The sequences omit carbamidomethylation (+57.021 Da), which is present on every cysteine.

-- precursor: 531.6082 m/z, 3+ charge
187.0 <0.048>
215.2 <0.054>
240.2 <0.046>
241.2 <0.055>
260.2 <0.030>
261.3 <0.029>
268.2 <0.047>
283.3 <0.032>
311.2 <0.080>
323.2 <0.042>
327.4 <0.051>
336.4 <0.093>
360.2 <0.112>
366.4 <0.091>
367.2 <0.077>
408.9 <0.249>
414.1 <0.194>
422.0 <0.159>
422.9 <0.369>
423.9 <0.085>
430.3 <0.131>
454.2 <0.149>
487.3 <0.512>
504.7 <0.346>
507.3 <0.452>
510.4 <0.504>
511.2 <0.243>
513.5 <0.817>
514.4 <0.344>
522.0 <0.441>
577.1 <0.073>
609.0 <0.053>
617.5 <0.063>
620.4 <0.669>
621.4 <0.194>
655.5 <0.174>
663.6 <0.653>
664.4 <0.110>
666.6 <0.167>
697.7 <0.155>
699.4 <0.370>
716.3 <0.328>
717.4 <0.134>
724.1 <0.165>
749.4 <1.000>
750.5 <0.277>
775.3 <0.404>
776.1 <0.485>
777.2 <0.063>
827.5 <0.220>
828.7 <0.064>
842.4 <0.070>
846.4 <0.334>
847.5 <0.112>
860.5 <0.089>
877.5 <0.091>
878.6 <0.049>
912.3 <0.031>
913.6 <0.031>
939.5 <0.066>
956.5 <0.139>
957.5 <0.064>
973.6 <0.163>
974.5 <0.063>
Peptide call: [Delta:H(2)C(2)]-QLREYQELM[Oxidation]NVK (prob. 0.75); or other (prob. 0.25)
Fragment matches: y3+ 360.2, y4+ 507.3, y5+ 620.4, y6+ 749.4, y7+ 877.5, y10++ 663.6, b2+ 268.2, b5+ 716.3, b6++ 422.9, b7+ 973.6, b7++ 487.3, b9++ 617.5, b11++ 724.1, y6-H2O++ 366.4, y7-H2O++ 430.3, a2+ 240.2, y5+ isotope 621.4, b5+ isotope 717.4, y6+ isotope 750.5, y7+ isotope 878.6, b7+ isotope 974.5

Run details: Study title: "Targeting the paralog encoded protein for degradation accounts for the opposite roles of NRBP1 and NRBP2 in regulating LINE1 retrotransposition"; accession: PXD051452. Sample from Homo sapiens. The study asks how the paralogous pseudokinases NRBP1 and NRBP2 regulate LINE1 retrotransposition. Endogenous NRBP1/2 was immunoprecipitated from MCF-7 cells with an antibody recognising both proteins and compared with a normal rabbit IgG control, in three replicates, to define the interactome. Conditions of this sample: strain: MCF-7; material: cells; extract: immunoprecipitate, in-gel trypsin digest. Protein digestion was performed with trypsin. The fragment scans are low resolution (about ±0.5 m/z).